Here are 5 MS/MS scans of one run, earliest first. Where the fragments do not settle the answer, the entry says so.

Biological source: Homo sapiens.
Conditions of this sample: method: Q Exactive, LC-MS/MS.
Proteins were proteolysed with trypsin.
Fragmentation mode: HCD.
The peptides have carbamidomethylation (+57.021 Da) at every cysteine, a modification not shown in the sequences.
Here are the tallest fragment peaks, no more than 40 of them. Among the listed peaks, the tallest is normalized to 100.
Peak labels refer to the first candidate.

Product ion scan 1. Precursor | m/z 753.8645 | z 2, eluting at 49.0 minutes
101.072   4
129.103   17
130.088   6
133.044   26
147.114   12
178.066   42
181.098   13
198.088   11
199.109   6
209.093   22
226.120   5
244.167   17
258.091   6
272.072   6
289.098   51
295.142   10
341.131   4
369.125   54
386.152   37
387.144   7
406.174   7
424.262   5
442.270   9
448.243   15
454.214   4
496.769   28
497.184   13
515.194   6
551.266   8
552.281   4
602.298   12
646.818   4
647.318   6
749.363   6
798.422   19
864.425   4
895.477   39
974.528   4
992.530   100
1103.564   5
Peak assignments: 147.114 -> y1 +K | 244.167 -> y2 +P | 442.270 -> y4 +PT | 602.298 -> y5 +C | 798.422 -> y7 +PV | 895.477 -> y8 +P | 448.243 -> y8++ | 992.530 -> y9 +P | 496.769 -> y9++ | 226.120 -> b2 +QP | 386.152 -> b3 +C | 515.194 -> b4 +Q(deam) | 129.103 -> y1-H2O | 130.088 -> y1-NH3 | 424.262 -> y4-H2O | 974.528 -> y9-H2O | 1103.564 -> y10-H2O | 552.281 -> y10-H2O++ | 209.093 -> b2-NH3 | 369.125 -> b3-NH3 | 497.184 -> b4-H2O | 101.072 -> a1 | 181.098 -> internal PT-H2O | 199.109 -> internal PT | 258.091 -> internal PC | 454.214 -> internal PPVC | 551.266 -> internal PPPVC | 133.044 -> immonium C(cam)
Peptide call: QPCQ(deam)PPPVCPTPK, 0.70 or Q(deam)PCQPPPVCPTPK, 0.30

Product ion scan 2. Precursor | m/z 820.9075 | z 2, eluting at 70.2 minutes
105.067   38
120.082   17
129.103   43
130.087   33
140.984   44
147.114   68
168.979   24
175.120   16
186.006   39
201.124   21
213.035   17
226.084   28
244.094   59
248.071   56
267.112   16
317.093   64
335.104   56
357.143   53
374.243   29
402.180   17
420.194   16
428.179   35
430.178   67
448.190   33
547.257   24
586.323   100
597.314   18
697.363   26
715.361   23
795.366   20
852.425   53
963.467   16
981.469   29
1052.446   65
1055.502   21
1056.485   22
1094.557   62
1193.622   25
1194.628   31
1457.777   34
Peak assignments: 147.114 -> y1 +K | 374.243 -> y3 +NI | 586.323 -> y5 +PD | 715.361 -> y6 +Q(deam) | 852.425 -> y7 +H | 981.469 -> y8 +E | 1094.557 -> y9 +L | 1193.622 -> y10 +V | 597.314 -> y10++ | 248.071 -> b2 +SC | 335.104 -> b3 +S | 448.190 -> b4 +L | 547.257 -> b5 +V | 129.103 -> y1-H2O | 130.087 -> y1-NH3 | 963.467 -> y8-H2O | 317.093 -> b3-H2O | 430.178 -> b4-H2O | 420.194 -> a4 | 201.124 -> internal SL | 267.112 -> internal EH | 1194.628 -> y10 isotope
Peptide call: SCSLVLEHQ(deam)PDNIK, 0.99

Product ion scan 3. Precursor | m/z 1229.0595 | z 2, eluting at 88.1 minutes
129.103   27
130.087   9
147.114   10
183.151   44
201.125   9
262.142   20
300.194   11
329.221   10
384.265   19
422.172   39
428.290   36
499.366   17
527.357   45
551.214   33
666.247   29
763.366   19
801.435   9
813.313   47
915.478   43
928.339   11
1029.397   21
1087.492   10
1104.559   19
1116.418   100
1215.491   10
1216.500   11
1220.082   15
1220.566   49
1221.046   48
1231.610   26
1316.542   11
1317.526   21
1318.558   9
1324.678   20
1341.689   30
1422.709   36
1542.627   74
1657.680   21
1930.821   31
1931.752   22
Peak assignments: 147.114 -> y1 +K | 262.142 -> y2 +D | 422.172 -> y3 +C | 551.214 -> y4 +E | 666.247 -> y5 +D | 813.313 -> y6 +F | 928.339 -> y7 +D | 1029.397 -> y8 +T | 1116.418 -> y9 +S | 1215.491 -> y10 +V | 1316.542 -> y11 +T | 1542.627 -> y13 +PE | 329.221 -> b3 +KTV | 428.290 -> b4 +V | 527.357 -> b5 +V | 801.435 -> b7 +NC | 915.478 -> b8 +N | 1341.689 -> b12 | 129.103 -> y1-H2O | 130.087 -> y1-NH3 | 1324.678 -> b12-NH3 | 499.366 -> a5 | 201.125 -> internal TV | 300.194 -> internal TVV | 1216.500 -> y10 isotope
Peptide call: KTVVVNCNPETVSTDFDECDK, 0.99

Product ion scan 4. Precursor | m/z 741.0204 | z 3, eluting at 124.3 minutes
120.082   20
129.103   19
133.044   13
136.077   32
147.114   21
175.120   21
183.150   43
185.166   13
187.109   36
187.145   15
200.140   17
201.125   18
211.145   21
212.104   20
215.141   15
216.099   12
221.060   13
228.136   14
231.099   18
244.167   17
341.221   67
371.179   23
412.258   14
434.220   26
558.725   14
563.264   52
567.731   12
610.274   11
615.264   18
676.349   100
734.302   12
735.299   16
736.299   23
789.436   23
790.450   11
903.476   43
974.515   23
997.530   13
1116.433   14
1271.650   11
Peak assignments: 175.120 -> y1 +R | 434.220 -> y3 +VC | 563.264 -> y4 +E | 676.349 -> y5 +L | 789.436 -> y6 +I | 903.476 -> y7 +N | 974.515 -> y8 +A | 567.731 -> b11++ | 1271.650 -> y11-H2O | 1116.433 -> b11-H2O | 558.725 -> b11-H2O++ | 615.264 -> b12-H2O++ | 216.099 -> a3 | 212.104 -> internal GGP | 341.221 -> internal NIL | 412.258 -> internal LANI | 133.044 -> immonium C(cam)
Peptide call: EGGPNPEHNSN(deam)LANILEVCR, 0.30 or EGGPNPEHN(deam)SNLANILEVCR, 0.30 or EGGPN(deam)PEHNSNLANILEVCR, 0.30

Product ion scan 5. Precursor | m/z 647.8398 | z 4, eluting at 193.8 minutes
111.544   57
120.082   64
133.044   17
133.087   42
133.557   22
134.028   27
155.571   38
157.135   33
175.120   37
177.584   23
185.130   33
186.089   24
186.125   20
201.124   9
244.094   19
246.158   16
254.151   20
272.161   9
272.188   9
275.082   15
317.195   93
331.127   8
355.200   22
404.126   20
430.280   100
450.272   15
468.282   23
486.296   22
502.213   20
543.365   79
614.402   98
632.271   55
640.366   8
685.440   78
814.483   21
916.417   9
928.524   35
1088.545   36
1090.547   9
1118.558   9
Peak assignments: 175.120 -> y1 +R | 246.158 -> y2 +A | 317.195 -> y3 +A | 430.280 -> y4 +I | 543.365 -> y5 +L | 272.188 -> y5++ | 614.402 -> y6 +A | 685.440 -> y7 +A | 814.483 -> y8 +E | 928.524 -> y9 +N | 185.130 -> b2 +LA | 272.161 -> b3 +S | 486.296 -> b5 +LT | 640.366 -> b7 +PG | 254.151 -> b3-H2O | 468.282 -> b5-H2O | 157.135 -> a2 | 186.089 -> internal AN | 201.124 -> internal SL | 244.094 -> internal NE | 275.082 -> internal CN | 331.127 -> internal SGAD | 404.126 -> internal CNE | 120.082 -> immonium F | 133.044 -> immonium C(cam)
Peptide call: LASLTPGFSGADVANVCNEAALIAAR, 0.99